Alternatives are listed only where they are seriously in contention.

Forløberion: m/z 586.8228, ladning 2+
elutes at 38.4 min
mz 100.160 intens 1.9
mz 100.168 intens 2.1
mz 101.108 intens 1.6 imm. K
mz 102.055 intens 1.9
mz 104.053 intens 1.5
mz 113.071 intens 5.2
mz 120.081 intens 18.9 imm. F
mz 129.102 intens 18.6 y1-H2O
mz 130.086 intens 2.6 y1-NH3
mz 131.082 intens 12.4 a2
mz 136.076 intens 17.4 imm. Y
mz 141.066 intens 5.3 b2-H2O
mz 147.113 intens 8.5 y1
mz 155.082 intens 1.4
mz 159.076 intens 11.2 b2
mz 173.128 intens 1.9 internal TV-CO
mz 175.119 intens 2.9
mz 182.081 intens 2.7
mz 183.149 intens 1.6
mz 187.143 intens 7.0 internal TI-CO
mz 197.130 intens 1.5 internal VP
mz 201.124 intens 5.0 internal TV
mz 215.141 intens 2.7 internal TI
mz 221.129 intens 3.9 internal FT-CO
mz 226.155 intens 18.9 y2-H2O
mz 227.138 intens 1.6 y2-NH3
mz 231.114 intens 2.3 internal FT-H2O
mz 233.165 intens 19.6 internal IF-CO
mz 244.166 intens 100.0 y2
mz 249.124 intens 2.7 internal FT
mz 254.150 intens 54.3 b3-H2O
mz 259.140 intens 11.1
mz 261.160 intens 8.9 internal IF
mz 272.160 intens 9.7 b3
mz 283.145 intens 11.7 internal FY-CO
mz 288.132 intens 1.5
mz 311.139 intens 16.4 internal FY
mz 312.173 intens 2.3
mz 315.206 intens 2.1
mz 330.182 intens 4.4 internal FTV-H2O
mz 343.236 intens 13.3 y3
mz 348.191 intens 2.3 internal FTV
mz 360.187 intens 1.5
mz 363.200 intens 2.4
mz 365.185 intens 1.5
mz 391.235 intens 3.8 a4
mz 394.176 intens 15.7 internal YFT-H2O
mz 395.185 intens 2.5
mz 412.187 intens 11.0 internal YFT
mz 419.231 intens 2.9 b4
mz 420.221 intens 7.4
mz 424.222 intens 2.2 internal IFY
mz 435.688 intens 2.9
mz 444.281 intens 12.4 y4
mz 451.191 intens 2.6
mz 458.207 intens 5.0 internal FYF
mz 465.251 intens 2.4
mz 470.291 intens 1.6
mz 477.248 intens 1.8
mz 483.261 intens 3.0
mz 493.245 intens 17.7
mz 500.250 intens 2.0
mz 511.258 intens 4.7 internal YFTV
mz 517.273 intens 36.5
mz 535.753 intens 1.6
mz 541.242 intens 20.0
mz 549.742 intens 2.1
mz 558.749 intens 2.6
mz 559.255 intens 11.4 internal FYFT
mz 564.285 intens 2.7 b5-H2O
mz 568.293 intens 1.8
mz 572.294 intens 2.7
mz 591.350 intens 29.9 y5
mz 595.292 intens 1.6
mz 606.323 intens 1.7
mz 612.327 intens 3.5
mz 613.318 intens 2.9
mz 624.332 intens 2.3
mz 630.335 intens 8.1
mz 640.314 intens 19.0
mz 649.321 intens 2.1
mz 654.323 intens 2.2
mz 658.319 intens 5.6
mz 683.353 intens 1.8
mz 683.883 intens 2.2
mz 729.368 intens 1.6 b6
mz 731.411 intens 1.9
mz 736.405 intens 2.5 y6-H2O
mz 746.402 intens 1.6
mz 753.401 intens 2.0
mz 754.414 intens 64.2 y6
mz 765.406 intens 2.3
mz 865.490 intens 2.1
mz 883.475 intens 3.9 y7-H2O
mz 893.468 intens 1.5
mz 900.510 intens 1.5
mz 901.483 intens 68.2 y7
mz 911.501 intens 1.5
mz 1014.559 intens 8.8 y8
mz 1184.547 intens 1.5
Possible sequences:
- GTIFYFTVPK [99%]
Molecular formula: C59H85N11O14; Monoisotopic mass: 1171.6277 Da; Precursor mass error: +2.8 ppm; Intensity explained: 74%; Backbone bonds with an ion: 8 of 9; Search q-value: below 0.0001; From protein: histidine kinase (Celly_3142, F0RE04); Location: 670-679; Organism: Cellulophaga lytica; Residues whose order the peaks leave open: G1-T2

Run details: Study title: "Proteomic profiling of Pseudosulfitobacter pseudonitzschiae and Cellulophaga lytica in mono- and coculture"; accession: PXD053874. The study covers Cellulophaga lytica and Pseudosulfitobacter pseudonitzschiae. The peptides come from proteins digested with trypsin. Instrument and fragmentation method: Orbitrap Exploris 480, HCD.